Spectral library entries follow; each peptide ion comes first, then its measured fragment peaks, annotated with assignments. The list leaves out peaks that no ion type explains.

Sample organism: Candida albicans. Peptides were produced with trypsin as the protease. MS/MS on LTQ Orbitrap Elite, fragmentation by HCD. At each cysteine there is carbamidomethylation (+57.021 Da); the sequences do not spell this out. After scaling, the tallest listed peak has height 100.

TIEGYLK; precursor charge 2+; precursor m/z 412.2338
m=102.06 h=4 [immonium E];
m=129.10 h=21 [y1-H2O];
m=130.09 h=11 [y1-NH3];
m=136.08 h=32 [immonium Y];
m=147.11 h=19 [y1];
m=187.07 h=6 [EG internal];
m=187.14 h=100 [a2];
m=197.13 h=3 [b2-H2O];
m=215.14 h=9 [b2];
m=242.19 h=3 [y2-H2O];
m=260.20 h=14 [y2];
m=332.13 h=3 [EGY-H2O internal];
m=350.14 h=15 [EGY internal];
m=480.28 h=7 [y4];
m=591.32 h=7 [y5-H2O];
m=609.33 h=21 [y5];
m=722.41 h=3 [y6]
Confidence: confident, 99%

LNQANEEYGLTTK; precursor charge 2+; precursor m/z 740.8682
m=101.07 h=91 [immonium Q];
m=129.10 h=100 [y1-H2O];
m=130.09 h=26 [y1-NH3];
m=136.08 h=35 [immonium Y];
m=147.11 h=66 [y1];
m=200.14 h=21 [a2];
m=211.11 h=27 [b2-NH3];
m=226.08 h=21 [NE-H2O internal];
m=228.14 h=69 [b2];
m=243.11 h=40 [NQ internal];
m=244.09 h=22 [NE internal];
m=248.16 h=35 [y2];
m=339.17 h=27 [b3-NH3];
m=349.21 h=53 [y3];
m=356.19 h=39 [b3];
m=519.32 h=50 [y5];
m=618.30 h=29 [y11-H2O^2+];
m=682.38 h=50 [y6];
m=732.35 h=18 [parent-NH3^2+];
m=811.42 h=28 [y7];
m=940.46 h=21 [y8];
m=1054.51 h=63 [y9];
m=1125.55 h=66 [y10]
Confidence: confident, 99%

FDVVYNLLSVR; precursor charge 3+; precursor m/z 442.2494
m=120.08 h=60 [immonium F];
m=136.08 h=71 [immonium Y];
m=158.09 h=15 [y1-NH3];
m=159.11 h=24 [SV-CO internal];
m=171.15 h=9 [VV-CO internal];
m=173.13 h=6 [LS-CO internal];
m=175.12 h=47 [y1];
m=183.11 h=6 [LS-H2O internal];
m=187.11 h=20 [SV internal];
m=199.14 h=4 [VV internal];
m=201.12 h=5 [LS internal];
m=215.10 h=6 [DV internal];
m=235.11 h=9 [a2];
m=235.14 h=7 [VY-CO internal];
m=257.16 h=6 [y2-NH3];
m=263.10 h=34 [b2];
m=263.14 h=5 [VY internal];
m=274.19 h=8 [y2];
m=278.12 h=12 [YN internal];
m=314.17 h=8 [DVV internal];
m=344.20 h=8 [y3-NH3];
m=361.22 h=100 [y3];
m=362.17 h=40 [b3];
m=433.25 h=6 [a4];
m=456.29 h=4 [y4-H2O];
m=461.24 h=13 [b4];
m=474.31 h=65 [y4];
m=587.39 h=15 [y5];
m=701.43 h=7 [y6]
Confidence: confident, 99%